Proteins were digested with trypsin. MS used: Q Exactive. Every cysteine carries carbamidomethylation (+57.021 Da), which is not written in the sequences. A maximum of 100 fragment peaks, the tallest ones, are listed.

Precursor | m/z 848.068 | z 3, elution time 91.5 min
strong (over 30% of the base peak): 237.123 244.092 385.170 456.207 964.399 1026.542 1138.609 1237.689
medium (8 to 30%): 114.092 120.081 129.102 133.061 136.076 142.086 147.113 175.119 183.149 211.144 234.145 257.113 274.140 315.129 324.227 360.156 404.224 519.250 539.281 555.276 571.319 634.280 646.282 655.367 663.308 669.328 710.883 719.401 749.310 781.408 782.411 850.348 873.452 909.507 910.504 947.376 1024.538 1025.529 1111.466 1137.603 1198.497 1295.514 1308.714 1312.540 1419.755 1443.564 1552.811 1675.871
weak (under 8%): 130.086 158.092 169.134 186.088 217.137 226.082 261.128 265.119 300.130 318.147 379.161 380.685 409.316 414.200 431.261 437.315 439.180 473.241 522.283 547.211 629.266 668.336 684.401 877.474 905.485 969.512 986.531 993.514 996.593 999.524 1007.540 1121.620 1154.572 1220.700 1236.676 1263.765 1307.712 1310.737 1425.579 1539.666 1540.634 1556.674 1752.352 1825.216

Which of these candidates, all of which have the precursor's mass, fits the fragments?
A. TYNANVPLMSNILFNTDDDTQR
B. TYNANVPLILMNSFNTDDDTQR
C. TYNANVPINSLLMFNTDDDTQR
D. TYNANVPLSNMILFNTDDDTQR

B, which is TYNANVPLILMNSFNTDDDTQR. The counts of b and y ions that match are 13 for A, 17 for B, 12 for C and 13 for D.

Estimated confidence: 99%
Peak labels: y1 at 175.119, y3 at 404.224, y4 at 519.250, y5 at 634.280, y6 at 749.310, y7 at 850.348, y8 at 964.399, y9 at 1111.466, y10 at 1198.497, y11 at 1312.540, y12 at 1443.564, y13 at 1556.674, b2 at 265.119, b3 at 379.161, b6 at 663.308, b8 at 873.452, b9 at 986.531, y1-NH3 at 158.092, y8-NH3 at 947.376, y11-NH3 at 1295.514, y12-H2O at 1425.579, b5-NH3 at 547.211, b6-NH3 at 646.282, b9-NH3 at 969.512, a2 at 237.123, int(NAN) at 300.130, int(PLI) at 324.227, int(PLIL) at 437.315, imm(F) at 120.081, imm(Y) at 136.076